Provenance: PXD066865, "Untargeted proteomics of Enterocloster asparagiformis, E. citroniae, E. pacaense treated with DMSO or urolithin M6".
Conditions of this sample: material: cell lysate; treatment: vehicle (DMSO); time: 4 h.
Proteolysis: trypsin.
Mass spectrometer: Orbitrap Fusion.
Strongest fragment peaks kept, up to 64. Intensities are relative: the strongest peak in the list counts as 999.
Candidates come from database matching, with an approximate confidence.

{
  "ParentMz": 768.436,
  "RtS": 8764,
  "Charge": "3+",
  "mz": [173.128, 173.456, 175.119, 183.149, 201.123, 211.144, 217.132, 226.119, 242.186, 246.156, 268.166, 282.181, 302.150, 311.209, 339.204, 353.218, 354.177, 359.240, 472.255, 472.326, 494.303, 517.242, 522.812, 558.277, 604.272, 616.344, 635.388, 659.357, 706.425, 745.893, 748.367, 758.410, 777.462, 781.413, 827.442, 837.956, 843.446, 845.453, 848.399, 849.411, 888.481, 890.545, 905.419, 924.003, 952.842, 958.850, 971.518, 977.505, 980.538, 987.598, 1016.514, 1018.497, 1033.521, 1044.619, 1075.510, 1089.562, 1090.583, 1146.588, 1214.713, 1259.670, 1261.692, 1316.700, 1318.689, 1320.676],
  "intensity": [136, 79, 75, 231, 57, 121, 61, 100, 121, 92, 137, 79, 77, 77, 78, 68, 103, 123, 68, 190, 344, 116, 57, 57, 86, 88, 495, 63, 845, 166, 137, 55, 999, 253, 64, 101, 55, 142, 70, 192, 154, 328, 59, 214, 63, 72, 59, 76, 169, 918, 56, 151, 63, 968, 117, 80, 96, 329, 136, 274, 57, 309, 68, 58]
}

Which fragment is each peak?
y_1+ (175.119) | internal PL-CO (183.149) | internal PL (211.144) | internal PQ (226.119) | b_2+ (242.186) | y_2+ (246.156) | internal LGP (268.166) | internal PLA (282.181) | internal PFG (302.150) | internal GPLA (339.204) | internal PLAA (353.218) | internal PQQ (354.177) | y_3+ (359.240) | internal PFGLG (472.255) | y_4+ (472.326) | y_9++ (494.303) | internal PQQY (517.242) | y_10++ (522.812) | internal PQQYS (604.272) | y_5+ (635.388) | y_6+ (706.425) | y_7+ (777.462) | b_7-H2O+ (827.442) | b_7+ (845.453) | y_8+ (890.545) | y_9+ (987.598) | y_10+ (1044.619) | b_9+ (1089.562) | b_10+ (1146.588) | b_11+ (1259.670) | b_12+ (1316.700)

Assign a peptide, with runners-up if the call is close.
1. IKPQQYSPFGLGPLAAYILAR 99%

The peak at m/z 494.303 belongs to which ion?
Ion y_9++ is the peak at m/z 494.303: the last 9 residues (PLAAYILAR), charge 2+.